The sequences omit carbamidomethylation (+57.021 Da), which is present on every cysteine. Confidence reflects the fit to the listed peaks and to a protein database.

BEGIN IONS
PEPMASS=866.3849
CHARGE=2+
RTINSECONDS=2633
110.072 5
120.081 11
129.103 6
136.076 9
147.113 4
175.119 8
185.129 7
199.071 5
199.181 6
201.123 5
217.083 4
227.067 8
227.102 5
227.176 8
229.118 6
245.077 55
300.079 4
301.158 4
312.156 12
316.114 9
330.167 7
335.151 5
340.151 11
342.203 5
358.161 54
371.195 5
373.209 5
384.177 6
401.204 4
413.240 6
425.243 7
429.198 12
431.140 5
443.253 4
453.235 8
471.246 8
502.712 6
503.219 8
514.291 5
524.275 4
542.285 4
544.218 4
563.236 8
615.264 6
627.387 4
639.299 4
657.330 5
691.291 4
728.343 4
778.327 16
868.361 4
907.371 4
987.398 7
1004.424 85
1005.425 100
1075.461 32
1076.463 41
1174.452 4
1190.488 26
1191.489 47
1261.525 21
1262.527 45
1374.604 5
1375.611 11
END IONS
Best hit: EDILADAPESQNNCR
Probability correct: 99%
Modified residues: only the fixed ones
Theoretical neutral mass: 1730.7530 Da
Mass error: +1.3 ppm
Share of listed intensity explained: 71%
Bonds covered: 12 of 14
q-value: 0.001
Organism: Homo sapiens
Measured neutral mass: 1730.755 Da
Stretches of unproven order: E1-D2
Annotation:
175.119  y(1)
185.129  int LA
199.181  int IL-CO
201.123  int DI-CO
217.083  a(2)
227.067  b(2)-H2O
227.102  int PE
227.176  int IL
229.118  int DI
245.077  b(2)
330.167  a(3)
335.151  y(2)
340.151  b(3)-H2O
342.203  int DIL
358.161  b(3)
371.195  int LADA
413.240  int DILA
443.253  a(4)
453.235  b(4)-H2O
471.246  b(4)
502.712  y(8)²⁺
514.291  a(5)
524.275  b(5)-H2O
542.285  b(5)
563.236  y(4)
639.299  b(6)-H2O
691.291  y(5)
728.343  b(7)
778.327  y(6)
907.371  y(7)
987.398  y(8)-NH3
1004.424  y(8)
1005.425  y(8) 13C
1075.461  y(9)
1076.463  y(9) 13C
1190.488  y(10)
1261.525  y(11)
1374.604  y(12)

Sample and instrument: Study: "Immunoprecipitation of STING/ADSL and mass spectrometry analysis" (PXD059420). The sample originates from Homo sapiens. Digestion was done with trypsin. The measurements used LTQ Orbitrap Elite as the mass spectrometer and HCD for fragmentation.